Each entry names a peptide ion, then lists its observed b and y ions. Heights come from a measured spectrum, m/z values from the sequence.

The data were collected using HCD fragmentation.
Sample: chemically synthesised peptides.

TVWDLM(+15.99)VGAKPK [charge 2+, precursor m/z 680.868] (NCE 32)
147.113|0.05 [y1]
201.123|0.45 [b2]
244.166|0.41 [y2]
372.261|0.12 [y3]
373.715|0.01 [y7^2]
387.203|0.06 [b3]
430.257|0.10 [y8^2]
443.298|0.04 [y4]
487.771|0.05 [y9^2]
500.319|0.26 [y5]
502.230|0.11 [b4]
580.810|1.00 [y10^2]
599.388|0.21 [y6]
615.314|0.04 [b5]
630.344|0.08 [y11^2]
746.423|0.22 [y7]
762.349|0.04 [b6]
859.507|0.24 [y8]
861.417|0.02 [b7]
918.439|0.02 [b8]
974.534|0.34 [y9]
989.476|0.02 [b9]
1160.613|0.49 [y10]

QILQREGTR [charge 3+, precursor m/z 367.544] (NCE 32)
175.119|0.31 [y1]
242.150|0.04 [b2]
276.167|0.02 [y2]
309.670|0.17 [y5^2]
333.188|0.13 [y3]
373.699|0.48 [y6^2]
430.241|1.00 [y7^2]
462.231|0.15 [y4]
463.756|0.02 [b8^2]
486.783|0.11 [y8^2]

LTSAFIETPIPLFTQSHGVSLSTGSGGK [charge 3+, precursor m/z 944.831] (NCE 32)
147.113|0.03 [y1]
204.134|0.02 [y2]
215.139|0.11 [b2]
261.156|0.11 [y3]
302.171|0.02 [b3]
348.188|0.04 [y4]
373.208|0.08 [b4]
397.206|0.02 [y9^2]
405.209|0.07 [y5]
475.251|0.04 [y11^2]
506.257|0.06 [y6]
520.277|0.12 [b5]
593.289|0.11 [y7]
633.361|0.03 [b6]
701.850|0.03 [y15^2]
706.373|0.04 [y8]
762.403|0.02 [b7]
775.384|0.09 [y16^2]
793.405|0.14 [y9]
831.926|0.03 [y17^2]
863.451|0.01 [b8]
880.452|1.00 [y18^2]
892.473|0.04 [y10]
936.994|0.03 [y19^2]
949.495|0.16 [y11]
985.521|0.31 [y20^2]
1036.045|0.15 [y21^2]
1086.554|0.09 [y12]
1100.566|0.08 [y22^2]
1157.108|0.06 [y23^2]
1173.586|0.12 [y13]
1230.642|0.03 [y24^2]
1301.644|0.05 [y14]
1309.677|0.01 [y26^2]
1402.692|0.10 [y15]
1549.760|0.06 [y16]
1662.845|0.02 [y17]
1759.897|0.18 [y18]
1872.981|0.01 [y19]
1970.034|0.02 [y20]

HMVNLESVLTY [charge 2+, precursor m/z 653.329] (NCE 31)
182.081|0.65 [y1]
269.107|0.23 [b2]
283.129|1.00 [y2]
298.155|0.02 [b5^2]
362.676|0.09 [b6^2]
368.175|0.11 [b3]
396.213|0.06 [y3]
406.192|0.19 [b7^2]
455.726|0.05 [b8^2]
482.218|0.13 [b4]
495.281|0.02 [y4]
512.268|0.04 [b9^2]
562.792|0.22 [b10^2]
595.302|0.24 [b5]
724.345|0.29 [b6]
811.377|0.49 [b7]
910.445|0.70 [b8]
1023.529|0.38 [b9]
1124.577|0.03 [b10]

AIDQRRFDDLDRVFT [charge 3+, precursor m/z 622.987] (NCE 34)
120.066|0.15 [y1]
185.128|0.17 [b2]
267.134|0.13 [y2]
300.155|0.04 [b3]
370.712|0.13 [b6^2]
444.246|0.03 [b7^2]
501.759|1.00 [b8^2]
522.303|0.22 [y4]
559.273|0.81 [b9^2]
584.315|0.04 [b5]
615.815|0.08 [b10^2]
637.330|0.09 [y5]
642.323|0.07 [y10^2]
673.328|0.34 [b11^2]
720.373|0.01 [y11^2]
750.414|0.30 [y6]
841.916|0.02 [y13^2]
865.441|0.23 [y7]
980.468|0.03 [y8]
1127.537|0.03 [y9]

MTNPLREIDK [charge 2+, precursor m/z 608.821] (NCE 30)
147.113|0.38 [y1]
233.095|0.34 [b2]
262.140|0.39 [y2]
347.138|0.10 [b3]
375.224|0.08 [y3]
387.229|0.01 [y6^2]
421.713|0.03 [b7^2]
435.756|0.27 [y7^2]
444.191|0.01 [b4]
492.777|0.71 [y8^2]
504.266|0.06 [y4]
535.769|0.04 [b9^2]
543.301|0.50 [y9^2]
660.367|0.09 [y5]
713.376|0.06 [b6]
773.452|0.07 [y6]
842.419|0.18 [b7]
870.504|1.00 [y7]
955.503|0.30 [b8]
984.547|0.47 [y8]
1070.530|0.52 [b9]
1085.595|0.20 [y9]

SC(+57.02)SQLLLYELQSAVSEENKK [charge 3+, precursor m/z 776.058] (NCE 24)
147.113|0.08 [y1]
248.070|1.00 [b2]
335.102|0.15 [b3]
389.251|0.04 [y3]
463.161|0.15 [b4]
496.256|0.04 [y9^2]
518.293|0.05 [y4]
560.286|0.02 [y10^2]
576.245|0.24 [b5]
616.828|0.06 [y11^2]
647.336|0.04 [y5]
681.349|0.08 [y12^2]
689.329|0.13 [b6]
734.368|0.24 [y6]
762.881|0.35 [y13^2]
802.413|0.08 [b7]
819.423|0.38 [y14^2]
833.436|0.10 [y7]
875.965|0.51 [y15^2]
904.473|0.08 [y8]
932.507|0.22 [y16^2]
991.505|0.18 [y9]
996.536|0.09 [y17^2]
1040.052|0.41 [y18^2]
1094.519|0.03 [b9]
1119.564|0.06 [y10]
1232.648|0.07 [y11]
1361.691|0.04 [y12]
1524.754|0.04 [y13]

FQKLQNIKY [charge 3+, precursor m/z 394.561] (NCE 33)
182.081|0.78 [y1]
276.134|0.32 [b2]
310.176|1.00 [y2]
323.190|0.01 [b5^2]
404.229|0.04 [b3]
423.260|0.16 [y3]
436.753|0.03 [b7^2]
453.774|0.15 [y7^2]
517.313|0.10 [b4]
517.803|0.02 [y8^2]
537.303|0.23 [y4]
645.372|0.05 [b5]
665.362|0.15 [y5]
759.415|0.05 [b6]
778.446|0.25 [y6]
872.499|0.02 [b7]
906.541|0.02 [y7]

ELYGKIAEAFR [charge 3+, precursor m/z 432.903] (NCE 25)
161.597|0.01 [y2^2]
175.119|0.07 [y1]
243.134|0.06 [b2]
261.637|0.01 [y4^2]
297.156|0.02 [y5^2]
322.187|0.12 [y2]
353.698|0.01 [y6^2]
393.224|0.34 [y3]
417.745|0.13 [y7^2]
446.256|0.75 [y8^2]
522.267|0.38 [y4]
527.788|1.00 [y9^2]
584.330|0.04 [y10^2]
591.314|0.01 [b5]
593.304|0.49 [y5]
704.398|0.01 [b6]
706.388|0.35 [y6]
834.483|0.01 [y7]
891.505|0.02 [y8]

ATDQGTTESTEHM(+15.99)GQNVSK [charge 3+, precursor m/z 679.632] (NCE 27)
147.113|0.02 [y1]
173.092|0.26 [b2]
234.145|0.05 [y2]
288.119|0.05 [b3]
416.178|0.08 [b4]
447.256|0.02 [y4]
458.719|0.02 [y8^2]
573.764|0.03 [y10^2]
617.280|0.10 [y11^2]
681.801|0.06 [y12^2]
732.325|0.25 [y13^2]
779.372|0.11 [y7]
782.849|0.17 [y14^2]
811.360|1.00 [y15^2]
875.389|0.20 [y16^2]
932.903|0.63 [y17^2]
983.426|0.03 [y18^2]
1233.553|0.03 [y11]

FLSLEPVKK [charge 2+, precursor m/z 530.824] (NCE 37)
147.113|0.14 [y1]
261.160|0.31 [b2]
275.208|0.44 [y2]
348.192|0.09 [b3]
374.276|0.04 [y3]
400.747|0.04 [y7^2]
457.289|0.03 [y8^2]
471.329|0.99 [y4]
600.372|0.14 [y5]
687.371|0.01 [b6]
713.456|0.13 [y6]
800.488|1.00 [y7]
913.572|0.15 [y8]

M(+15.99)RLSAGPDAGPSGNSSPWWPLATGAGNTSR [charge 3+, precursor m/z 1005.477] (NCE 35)
175.119|0.11 [y1]
262.151|0.03 [y2]
417.228|0.03 [b3]
504.260|0.03 [b4]
522.775|0.05 [y11^2]
534.263|0.03 [y5]
575.297|0.04 [b5]
615.815|0.06 [y12^2]
632.318|0.05 [b6]
662.322|0.14 [y7]
763.369|0.24 [y8]
834.406|0.19 [y9]
844.398|0.13 [b8]
915.435|0.08 [b9]
947.490|0.12 [y10]
972.457|0.07 [b10]
973.461|0.07 [y19^2]
1044.543|1.00 [y11]
1230.623|0.10 [y12]
1416.702|0.04 [y13]
1501.670|0.06 [b16]
1513.755|0.08 [y14]

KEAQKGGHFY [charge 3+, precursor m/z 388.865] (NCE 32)
182.081|0.89 [y1]
258.145|0.09 [b2]
329.150|0.41 [y2]
354.677|0.05 [y6^2]
418.722|0.21 [b8^2]
454.225|0.09 [y8^2]
457.241|0.09 [b4]
466.208|0.24 [y3]
518.746|0.09 [y9^2]
580.251|0.60 [y5]
708.346|1.00 [y6]